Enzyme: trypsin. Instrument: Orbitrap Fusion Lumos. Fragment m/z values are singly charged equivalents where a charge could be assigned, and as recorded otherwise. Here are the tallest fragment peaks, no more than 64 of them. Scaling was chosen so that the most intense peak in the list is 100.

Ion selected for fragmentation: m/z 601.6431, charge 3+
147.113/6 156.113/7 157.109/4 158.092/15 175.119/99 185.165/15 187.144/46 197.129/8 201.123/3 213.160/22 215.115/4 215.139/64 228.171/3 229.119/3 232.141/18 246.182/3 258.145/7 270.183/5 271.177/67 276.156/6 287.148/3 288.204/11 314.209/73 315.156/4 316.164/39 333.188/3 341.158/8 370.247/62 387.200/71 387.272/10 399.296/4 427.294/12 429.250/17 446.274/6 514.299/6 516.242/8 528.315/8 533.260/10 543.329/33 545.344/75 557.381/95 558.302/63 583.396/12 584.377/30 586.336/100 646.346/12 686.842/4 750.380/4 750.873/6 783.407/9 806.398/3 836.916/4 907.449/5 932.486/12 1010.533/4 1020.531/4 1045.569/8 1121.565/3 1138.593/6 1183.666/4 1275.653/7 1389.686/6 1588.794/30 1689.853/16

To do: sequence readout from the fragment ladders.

Precursor at m/z 601.6431 and 3+, hence neutral mass 1801.907 Da.

The y ladder begins at 19.018 (water plus a proton) and is read from the C-terminus:
y1 147.113: +128.095 = K
y2 276.156: +129.043 = E
y4 533.260: +257.104 = possibly A + W, or E + Q (order not shown)
y5 646.346: +113.086 = L/I
y6 783.407: +137.061 = H
y8 1010.533: +227.126 = possibly A + R, or L/I + N, or Q + V (order not shown)
y9 1138.593: +128.060 = Q
y10 1275.653: +137.060 = H
y11 1389.686: +114.033 = N
y13 1588.794: +199.108 = possibly A + Q (order not shown)
y14 1689.853: +101.059 = T
From the last y ion to the whole peptide (MH+): 113.06 = L/I

b series, N-terminal end first, starting from the mass of a proton (1.007):
b2 215.139: +214.132 = possibly L/I + T (order not shown)
b 907.449: +692.310 = unidentified residues
b 1020.531: +113.082 = L/I

Across the two ladders, b 907.449 to the complement of y 1010.533: 114.06 = N

The steps fix LT<199.108>NHQNLHL<257.104>EK, where a mass stands for residues that they leave open. I and L are not distinguished.

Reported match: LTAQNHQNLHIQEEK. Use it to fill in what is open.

- AQ: calculated 199.096, observed 199.108
- QE: calculated 257.101, observed 257.104
Peptide mass: 1801.907 Da (calculated).

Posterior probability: 99%
Peak assignments: 147.113: y1; 187.144: a2; 197.129: b2-18; 215.139: b2; 258.145: y2-18; 276.156: y2; 516.242: y4-17; 533.260: y4; 646.346: y5; 686.842: y11-17^2; 750.380: y12-18^2; 750.873: y12-17^2; 783.407: y6; 836.916: y14-17^2; 907.449: b8; 1010.533: y8; 1020.531: b9; 1121.565: y9-17; 1138.593: y9; 1275.653: y10; 1389.686: y11; 1588.794: y13; 1689.853: y14